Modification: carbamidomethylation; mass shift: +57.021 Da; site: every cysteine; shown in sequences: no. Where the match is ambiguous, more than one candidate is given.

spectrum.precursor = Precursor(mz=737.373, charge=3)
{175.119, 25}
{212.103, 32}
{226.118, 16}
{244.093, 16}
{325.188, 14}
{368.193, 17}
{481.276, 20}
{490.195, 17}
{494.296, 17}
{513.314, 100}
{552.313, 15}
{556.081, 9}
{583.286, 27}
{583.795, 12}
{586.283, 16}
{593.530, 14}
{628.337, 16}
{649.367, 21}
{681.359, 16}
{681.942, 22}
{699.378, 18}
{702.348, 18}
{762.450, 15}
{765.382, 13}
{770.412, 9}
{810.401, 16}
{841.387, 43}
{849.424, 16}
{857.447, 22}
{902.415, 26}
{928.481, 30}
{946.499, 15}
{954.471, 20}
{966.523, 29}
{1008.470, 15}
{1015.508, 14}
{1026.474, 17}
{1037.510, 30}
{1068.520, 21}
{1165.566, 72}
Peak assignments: 175.119 is y1 | 552.313 is y4 | 681.359 is y5 | 841.387 is y6 | 954.471 is y7 | 1068.520 is y8 | 1165.566 is y9 | 583.286 is y9 2+ | 490.195 is b4 | 702.348 is b6 | 849.424 is b7 | 325.188 is int PNI
Likeliest peptide: TMEQIVFPVPNICEYLTR - 99%
Elemental formula: C99H156N24O29S2; Share of listed intensity explained: 34%; Bonds covered: 10 of 17; Taxon: Homo sapiens; Neutral mass: 2209.097 Da; Residues whose order the peaks leave open: T1-Q4, I5-V6, P8-V9, Y15-T17

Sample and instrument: Sample species: Homo sapiens. Sample details: strain: HEK293T; material: cells; treatment: paclitaxel (mitotic arrest); time: mitosis; medium: DMEM with 10% fetal bovine serum; extract: anti-FLAG immunoprecipitation, in-gel digest. Proteins were proteolysed with trypsin. The instrument was Q Exactive HF, and the fragmentation method was HCD.